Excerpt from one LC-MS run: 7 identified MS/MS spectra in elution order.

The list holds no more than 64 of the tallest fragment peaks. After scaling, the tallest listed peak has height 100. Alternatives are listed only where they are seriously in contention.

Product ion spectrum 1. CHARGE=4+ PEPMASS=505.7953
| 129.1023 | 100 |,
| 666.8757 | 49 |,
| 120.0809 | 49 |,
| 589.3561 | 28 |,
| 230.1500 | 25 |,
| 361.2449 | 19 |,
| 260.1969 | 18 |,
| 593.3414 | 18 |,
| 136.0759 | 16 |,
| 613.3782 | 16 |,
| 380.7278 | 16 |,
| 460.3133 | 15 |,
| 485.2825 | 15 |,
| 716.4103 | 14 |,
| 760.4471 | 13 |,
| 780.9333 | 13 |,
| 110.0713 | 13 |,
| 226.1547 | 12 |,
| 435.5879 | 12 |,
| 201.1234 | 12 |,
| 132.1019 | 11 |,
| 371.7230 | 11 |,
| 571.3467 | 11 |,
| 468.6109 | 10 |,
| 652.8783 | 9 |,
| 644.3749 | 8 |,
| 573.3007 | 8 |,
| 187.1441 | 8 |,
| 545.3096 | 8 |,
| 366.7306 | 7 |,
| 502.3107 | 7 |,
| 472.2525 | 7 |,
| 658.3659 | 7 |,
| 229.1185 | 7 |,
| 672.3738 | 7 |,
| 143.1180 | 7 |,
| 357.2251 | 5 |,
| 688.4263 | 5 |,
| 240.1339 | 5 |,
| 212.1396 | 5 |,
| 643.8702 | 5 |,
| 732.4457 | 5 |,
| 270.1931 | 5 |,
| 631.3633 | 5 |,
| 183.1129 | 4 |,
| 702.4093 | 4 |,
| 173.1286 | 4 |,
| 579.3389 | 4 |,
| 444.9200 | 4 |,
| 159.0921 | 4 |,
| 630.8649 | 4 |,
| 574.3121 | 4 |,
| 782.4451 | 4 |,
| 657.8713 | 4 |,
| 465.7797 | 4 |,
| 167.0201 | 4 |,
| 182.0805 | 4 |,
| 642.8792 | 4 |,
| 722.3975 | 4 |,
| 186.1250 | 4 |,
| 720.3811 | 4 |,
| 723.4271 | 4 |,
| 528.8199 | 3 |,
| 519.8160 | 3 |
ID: RLSQKFPKAEFVEVTKL
Estimated probability: 0.99
Runners-up: none
Error: +0.2 ppm
Observed mass: 2019.152 Da
Fragment matches: 132.1019 y1, 260.1969 y2, 361.2449 y3, 460.3133 y4, 589.3561 y5, 688.4263 y6, 630.8649 y11(2+), 270.1931 b2, 357.2251 b3, 485.2825 b4, 613.3782 b5, 760.4471 b6, 380.7278 b6(2+), 528.8199 b9(2+), 593.3414 b10(2+), 666.8757 b11(2+), 444.9200 b11(3+), 716.4103 b12(2+), 780.9333 b13(2+), 571.3467 y5-H2O, 371.7230 b6-H2O(2+), 519.8160 b9-H2O(2+), 657.8713 b11-H2O(2+), 658.3659 b11-NH3(2+), 173.1286 int LS-CO, 183.1129 int LS-H2O, 201.1234 int LS, 212.1396 int TK-H2O, 226.1547 int PK, 229.1185 int VE, 230.1500 int TK, 573.3007 int PKAEF, 672.3738 int PKAEFV, 120.0809 imm F, 631.3633 y11(2+) iso1

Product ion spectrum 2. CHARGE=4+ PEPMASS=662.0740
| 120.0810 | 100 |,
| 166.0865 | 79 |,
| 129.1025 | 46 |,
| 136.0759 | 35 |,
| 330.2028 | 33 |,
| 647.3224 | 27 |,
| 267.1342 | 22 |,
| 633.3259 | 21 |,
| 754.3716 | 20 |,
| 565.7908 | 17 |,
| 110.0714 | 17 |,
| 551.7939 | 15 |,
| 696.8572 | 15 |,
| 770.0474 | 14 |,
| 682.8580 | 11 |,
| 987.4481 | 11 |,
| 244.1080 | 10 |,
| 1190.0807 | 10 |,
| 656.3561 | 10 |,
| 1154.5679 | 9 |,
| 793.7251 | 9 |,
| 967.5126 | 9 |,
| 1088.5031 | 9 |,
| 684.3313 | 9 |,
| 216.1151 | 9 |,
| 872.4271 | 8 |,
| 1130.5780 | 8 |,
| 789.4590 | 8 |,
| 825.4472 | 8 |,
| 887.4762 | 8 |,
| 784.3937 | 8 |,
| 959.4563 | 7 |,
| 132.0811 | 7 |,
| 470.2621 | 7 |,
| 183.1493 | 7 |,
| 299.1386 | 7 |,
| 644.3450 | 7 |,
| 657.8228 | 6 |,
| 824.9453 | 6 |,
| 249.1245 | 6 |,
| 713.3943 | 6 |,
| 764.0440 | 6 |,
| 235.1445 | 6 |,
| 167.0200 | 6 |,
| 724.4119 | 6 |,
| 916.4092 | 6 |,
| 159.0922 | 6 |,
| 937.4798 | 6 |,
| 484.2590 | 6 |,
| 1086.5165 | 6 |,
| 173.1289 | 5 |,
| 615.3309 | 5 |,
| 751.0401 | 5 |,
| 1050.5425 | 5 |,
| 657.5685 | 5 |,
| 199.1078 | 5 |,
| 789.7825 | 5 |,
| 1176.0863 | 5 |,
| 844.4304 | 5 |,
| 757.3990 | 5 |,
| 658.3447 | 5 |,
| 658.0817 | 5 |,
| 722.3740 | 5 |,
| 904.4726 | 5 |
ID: GWDKRGPGLYYVDSEGNRISGATF
Estimated probability: 0.90
Runners-up: none
Error: -0.0 ppm
Observed mass: 2644.267 Da
Fragment matches: 166.0865 y1, 267.1342 y2, 244.1080 b2, 967.5126 b9, 484.2590 b9(2+), 1130.5780 b10, 565.7908 b10(2+), 647.3224 b11(2+), 696.8572 b12(2+), 754.3716 b13(2+), 684.3313 b18(3+), 751.0401 b20(3+), 1154.5679 b21(2+), 770.0474 b21(3+), 1190.0807 b22(2+), 793.7251 b22(3+), 249.1245 y2-H2O, 904.4726 y9-H2O, 216.1151 a2, 657.5685 parent-H2O(4+), 657.8228 parent-NH3(4+), 120.0810 imm F, 136.0759 imm Y, 159.0922 imm W

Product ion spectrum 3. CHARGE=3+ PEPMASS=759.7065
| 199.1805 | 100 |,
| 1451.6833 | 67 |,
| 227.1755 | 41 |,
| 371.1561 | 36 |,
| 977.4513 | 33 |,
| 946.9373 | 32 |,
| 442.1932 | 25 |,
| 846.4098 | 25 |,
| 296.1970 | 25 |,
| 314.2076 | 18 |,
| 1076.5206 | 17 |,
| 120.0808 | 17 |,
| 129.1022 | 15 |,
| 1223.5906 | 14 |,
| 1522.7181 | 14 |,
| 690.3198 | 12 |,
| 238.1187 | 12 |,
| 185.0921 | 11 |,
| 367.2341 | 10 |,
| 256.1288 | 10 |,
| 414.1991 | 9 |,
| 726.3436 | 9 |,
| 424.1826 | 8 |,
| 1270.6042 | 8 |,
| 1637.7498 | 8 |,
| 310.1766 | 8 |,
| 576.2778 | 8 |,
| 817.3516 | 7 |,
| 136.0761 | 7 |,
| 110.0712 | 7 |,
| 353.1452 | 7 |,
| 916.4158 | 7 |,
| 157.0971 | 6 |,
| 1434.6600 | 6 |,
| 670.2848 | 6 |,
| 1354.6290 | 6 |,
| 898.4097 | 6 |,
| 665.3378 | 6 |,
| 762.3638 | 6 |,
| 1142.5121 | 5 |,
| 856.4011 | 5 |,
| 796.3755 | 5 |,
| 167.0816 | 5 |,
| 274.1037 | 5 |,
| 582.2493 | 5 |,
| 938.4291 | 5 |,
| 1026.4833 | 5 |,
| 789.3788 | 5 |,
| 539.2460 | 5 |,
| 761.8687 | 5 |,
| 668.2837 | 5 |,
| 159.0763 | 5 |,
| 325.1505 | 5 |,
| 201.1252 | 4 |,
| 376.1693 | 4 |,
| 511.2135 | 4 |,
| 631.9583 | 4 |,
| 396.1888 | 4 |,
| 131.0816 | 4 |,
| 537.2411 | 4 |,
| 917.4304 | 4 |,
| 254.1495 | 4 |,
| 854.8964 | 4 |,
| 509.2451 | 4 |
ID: IISAPSADAPMFVMGVNHEKY
Estimated probability: 0.99
Runners-up: none
Error: +0.3 ppm
Observed mass: 2276.098 Da
Fragment matches: 310.1766 y2, 576.2778 y4, 690.3198 y5, 846.4098 y7, 977.4513 y8, 1076.5206 y9, 1223.5906 y10, 1354.6290 y11, 1451.6833 y12, 726.3436 y12(2+), 1522.7181 y13, 761.8687 y13(2+), 1637.7498 y14, 854.8964 y15(2+), 898.4097 y16(2+), 946.9373 y17(2+), 227.1755 b2, 314.2076 b3, 1434.6600 y12-NH3, 938.4291 y17-NH3(2+), 296.1970 b3-H2O, 367.2341 b4-H2O, 199.1805 a2, 129.1022 int GV-CO, 131.0816 int SA-CO, 157.0971 int GV, 159.0763 int SA, 167.0816 int PS-H2O, 185.0921 int PS, 201.1252 int IS, 238.1187 int SAP-H2O, 256.1288 int SAP, 274.1037 int SAD, 371.1561 int PSAD, 376.1693 int PMF, 442.1932 int PSADA, 509.2451 int NHEK, 539.2460 int PSADAP, 110.0712 imm H, 120.0808 imm F, 136.0761 imm Y, 762.3638 y13(2+) iso1

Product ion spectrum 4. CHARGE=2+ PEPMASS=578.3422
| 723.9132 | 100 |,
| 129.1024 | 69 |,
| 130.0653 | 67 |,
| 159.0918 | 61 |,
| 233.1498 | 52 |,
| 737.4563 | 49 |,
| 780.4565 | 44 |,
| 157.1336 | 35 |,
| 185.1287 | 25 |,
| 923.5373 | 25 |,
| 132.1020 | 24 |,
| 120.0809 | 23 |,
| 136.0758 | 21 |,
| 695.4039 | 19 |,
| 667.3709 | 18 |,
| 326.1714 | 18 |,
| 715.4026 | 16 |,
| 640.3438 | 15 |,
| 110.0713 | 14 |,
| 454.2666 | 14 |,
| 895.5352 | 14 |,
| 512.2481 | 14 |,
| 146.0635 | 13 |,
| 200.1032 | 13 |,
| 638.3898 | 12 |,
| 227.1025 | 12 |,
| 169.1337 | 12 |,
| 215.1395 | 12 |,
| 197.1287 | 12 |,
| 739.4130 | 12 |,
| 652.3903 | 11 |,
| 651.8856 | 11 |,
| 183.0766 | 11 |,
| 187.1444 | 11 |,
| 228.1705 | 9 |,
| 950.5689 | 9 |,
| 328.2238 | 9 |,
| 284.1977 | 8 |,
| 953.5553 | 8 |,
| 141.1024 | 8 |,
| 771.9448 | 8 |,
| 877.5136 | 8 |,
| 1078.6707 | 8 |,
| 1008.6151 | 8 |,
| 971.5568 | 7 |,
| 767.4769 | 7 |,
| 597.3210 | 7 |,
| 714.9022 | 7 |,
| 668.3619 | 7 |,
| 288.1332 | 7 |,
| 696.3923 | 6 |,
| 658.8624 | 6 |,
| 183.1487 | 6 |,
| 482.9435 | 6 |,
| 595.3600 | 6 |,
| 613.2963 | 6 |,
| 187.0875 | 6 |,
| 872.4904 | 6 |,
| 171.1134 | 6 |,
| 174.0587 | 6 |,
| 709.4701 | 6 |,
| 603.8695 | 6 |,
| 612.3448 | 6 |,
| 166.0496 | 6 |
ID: ALVKPEVWTL
Estimated probability: 0.99
Runners-up: none
Error: -0.1 ppm
Observed mass: 1154.670 Da
Fragment matches: 132.1020 y1, 233.1498 y2, 872.4904 y7, 971.5568 y8, 185.1287 b2, 284.1977 b3, 638.3898 b6, 737.4563 b7, 923.5373 b8, 215.1395 y2-H2O, 953.5553 y8-H2O, 157.1336 a2, 895.5352 a8, 326.1714 int PEV, 454.2666 int VKPE, 512.2481 int PEVW, 613.2963 int PEVWT, 159.0918 imm W

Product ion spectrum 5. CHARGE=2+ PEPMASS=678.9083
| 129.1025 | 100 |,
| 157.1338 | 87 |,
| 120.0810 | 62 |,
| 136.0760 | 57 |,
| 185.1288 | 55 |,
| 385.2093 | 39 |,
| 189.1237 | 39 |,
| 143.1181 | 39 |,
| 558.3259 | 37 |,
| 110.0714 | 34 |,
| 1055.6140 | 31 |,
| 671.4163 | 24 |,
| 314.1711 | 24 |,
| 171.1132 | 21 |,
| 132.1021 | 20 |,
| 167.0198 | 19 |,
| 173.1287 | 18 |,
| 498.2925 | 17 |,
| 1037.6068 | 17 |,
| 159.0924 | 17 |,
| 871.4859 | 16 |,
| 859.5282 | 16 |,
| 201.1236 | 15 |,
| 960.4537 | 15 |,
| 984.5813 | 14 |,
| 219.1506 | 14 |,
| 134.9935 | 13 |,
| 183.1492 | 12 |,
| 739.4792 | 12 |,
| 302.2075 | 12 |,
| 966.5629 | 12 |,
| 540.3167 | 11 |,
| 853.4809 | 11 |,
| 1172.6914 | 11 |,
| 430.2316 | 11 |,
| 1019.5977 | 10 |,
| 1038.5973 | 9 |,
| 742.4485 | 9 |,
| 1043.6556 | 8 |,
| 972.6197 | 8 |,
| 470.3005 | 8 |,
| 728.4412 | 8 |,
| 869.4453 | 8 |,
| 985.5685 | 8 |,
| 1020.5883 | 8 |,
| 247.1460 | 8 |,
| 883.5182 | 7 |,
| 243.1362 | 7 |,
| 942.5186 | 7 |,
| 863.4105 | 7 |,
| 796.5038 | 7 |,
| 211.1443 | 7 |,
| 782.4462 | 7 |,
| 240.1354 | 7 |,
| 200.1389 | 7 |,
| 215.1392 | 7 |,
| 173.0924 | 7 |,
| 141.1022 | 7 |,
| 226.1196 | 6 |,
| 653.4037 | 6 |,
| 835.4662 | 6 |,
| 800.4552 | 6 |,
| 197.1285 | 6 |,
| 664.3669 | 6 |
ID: AIEAIKLGSTAIGI
Estimated probability: 0.99
Runners-up: none
Error: -0.3 ppm
Observed mass: 1355.802 Da
Fragment matches: 132.1021 y1, 189.1237 y2, 302.2075 y3, 859.5282 y9, 972.6197 y10, 1043.6556 y11, 1172.6914 y12, 185.1288 b2, 314.1711 b3, 385.2093 b4, 498.2925 b5, 739.4792 b7, 796.5038 b8, 883.5182 b9, 984.5813 b10, 1055.6140 b11, 171.1132 y2-H2O, 966.5629 b10-H2O, 1037.6068 b11-H2O, 1038.5973 b11-NH3, 157.1338 a2, 470.3005 a5

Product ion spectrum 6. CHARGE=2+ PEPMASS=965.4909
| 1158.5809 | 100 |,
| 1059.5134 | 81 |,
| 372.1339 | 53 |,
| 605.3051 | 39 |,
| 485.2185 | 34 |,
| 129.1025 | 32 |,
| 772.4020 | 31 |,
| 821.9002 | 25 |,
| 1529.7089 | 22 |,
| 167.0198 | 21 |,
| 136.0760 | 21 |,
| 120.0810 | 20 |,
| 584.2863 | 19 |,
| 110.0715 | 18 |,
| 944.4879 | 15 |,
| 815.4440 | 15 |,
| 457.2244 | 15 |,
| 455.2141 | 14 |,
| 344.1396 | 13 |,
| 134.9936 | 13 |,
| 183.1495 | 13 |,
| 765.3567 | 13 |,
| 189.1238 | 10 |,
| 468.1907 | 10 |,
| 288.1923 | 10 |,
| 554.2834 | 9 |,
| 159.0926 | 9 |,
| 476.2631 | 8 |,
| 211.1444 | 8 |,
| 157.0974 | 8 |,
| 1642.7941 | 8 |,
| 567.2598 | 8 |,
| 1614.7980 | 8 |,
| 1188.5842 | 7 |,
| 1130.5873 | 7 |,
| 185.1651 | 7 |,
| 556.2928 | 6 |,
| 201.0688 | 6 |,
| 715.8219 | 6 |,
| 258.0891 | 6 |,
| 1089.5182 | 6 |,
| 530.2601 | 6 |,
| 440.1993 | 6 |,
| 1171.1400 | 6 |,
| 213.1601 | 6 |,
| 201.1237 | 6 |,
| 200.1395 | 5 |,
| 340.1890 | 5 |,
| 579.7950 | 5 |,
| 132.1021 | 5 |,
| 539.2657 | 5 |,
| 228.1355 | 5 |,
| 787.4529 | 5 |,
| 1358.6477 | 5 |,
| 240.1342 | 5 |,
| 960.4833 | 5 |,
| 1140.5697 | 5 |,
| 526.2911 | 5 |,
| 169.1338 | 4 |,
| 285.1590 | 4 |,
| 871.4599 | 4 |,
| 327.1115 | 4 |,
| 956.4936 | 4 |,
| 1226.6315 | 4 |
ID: GRYVEPIEDVPCGNIVGL
Estimated probability: 0.99
Runners-up: none
Error: +0.3 ppm
Observed mass: 1928.967 Da
Fragment matches: 132.1021 y1, 189.1238 y2, 288.1923 y3, 772.4020 y8, 476.2631 b4, 605.3051 b5, 815.4440 b7, 944.4879 b8, 1059.5134 b9, 530.2601 b9(2+), 1158.5809 b10, 579.7950 b10(2+), 1358.6477 b12, 1529.7089 b14, 765.3567 b14(2+), 1642.7941 b15, 821.9002 b15(2+), 1140.5697 b10-H2O, 787.4529 a7, 1130.5873 a10, 1614.7980 a15, 956.4936 parent-H2O(2+), 129.1025 int VG-CO, 157.0974 int VG, 183.1495 int PI-CO, 185.1651 int IV-CO, 200.1395 int NI-CO, 201.0688 int PC, 211.1444 int PI, 213.1601 int IV, 228.1355 int NI, 258.0891 int PCG, 285.1590 int GNI, 340.1890 int EPI, 372.1339 int PCGN, 455.2141 int PIED, 485.2185 int PCGNI, 554.2834 int PIEDV, 584.2863 int PCGNIV, 136.0760 imm Y

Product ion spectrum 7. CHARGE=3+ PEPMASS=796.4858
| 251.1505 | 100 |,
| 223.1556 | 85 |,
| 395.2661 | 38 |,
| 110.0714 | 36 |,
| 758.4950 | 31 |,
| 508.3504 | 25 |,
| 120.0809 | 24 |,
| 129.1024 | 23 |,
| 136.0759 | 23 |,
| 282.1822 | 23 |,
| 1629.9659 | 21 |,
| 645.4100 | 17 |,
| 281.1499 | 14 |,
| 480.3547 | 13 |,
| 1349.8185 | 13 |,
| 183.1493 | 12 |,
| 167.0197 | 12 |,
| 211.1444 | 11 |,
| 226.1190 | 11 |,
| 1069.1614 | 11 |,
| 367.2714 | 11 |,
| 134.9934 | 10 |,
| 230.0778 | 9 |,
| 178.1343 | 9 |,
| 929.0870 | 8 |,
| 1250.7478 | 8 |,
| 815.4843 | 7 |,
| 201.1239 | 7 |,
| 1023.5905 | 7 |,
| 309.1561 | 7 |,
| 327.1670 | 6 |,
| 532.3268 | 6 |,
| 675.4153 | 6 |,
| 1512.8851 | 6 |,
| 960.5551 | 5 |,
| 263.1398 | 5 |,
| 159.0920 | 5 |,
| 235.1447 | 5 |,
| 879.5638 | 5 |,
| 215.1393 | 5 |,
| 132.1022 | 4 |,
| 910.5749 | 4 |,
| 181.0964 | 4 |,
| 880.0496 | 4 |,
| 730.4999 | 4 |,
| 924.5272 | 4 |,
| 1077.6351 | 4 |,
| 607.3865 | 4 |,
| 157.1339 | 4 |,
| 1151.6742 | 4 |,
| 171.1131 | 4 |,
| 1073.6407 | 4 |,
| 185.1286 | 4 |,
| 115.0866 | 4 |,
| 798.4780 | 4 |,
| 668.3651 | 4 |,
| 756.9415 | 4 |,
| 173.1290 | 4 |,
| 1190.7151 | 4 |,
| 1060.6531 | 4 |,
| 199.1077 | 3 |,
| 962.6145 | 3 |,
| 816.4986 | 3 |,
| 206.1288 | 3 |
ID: HLPLALLPQTLLDQKVKVVYV
Estimated probability: 0.90
Runners-up: none
Error: +0.2 ppm
Observed mass: 2386.436 Da
Fragment matches: 281.1499 y2, 607.3865 y5, 962.6145 y8, 1077.6351 y9, 1190.7151 y10, 1629.9659 y14, 815.4843 y14(2+), 1069.1614 y19(2+), 251.1505 b2, 532.3268 b5, 645.4100 b6, 758.4950 b7, 263.1398 y2-H2O, 1060.6531 y19-NH3(2+), 223.1556 a2, 730.4999 a7, 157.1339 int LA-CO, 183.1493 int LP-CO, 185.1286 int LA, 211.1444 int LP, 215.1393 int TL, 226.1190 int PQ, 282.1822 int PLA, 309.1561 int PQT-H2O, 327.1670 int PQT, 395.2661 int LPLA, 508.3504 int PLALL, 668.3651 int PQTLLD, 110.0714 imm H, 136.0759 imm Y

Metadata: Species listed for the study: Escherichia coli and Homo sapiens. A549 cells infected with Salmonella enterica; MAPP proteasome-peptide isolation, proteasome pull-down and whole-cell extract; trypsin digestion for shotgun; label-free LC-MS/MS on Orbitrap Exploris 480. The sample: strain: A549; material: cells. These peptides were analyzed without prior protease digestion. Fragmentation: HCD; instrument: Orbitrap Exploris 480.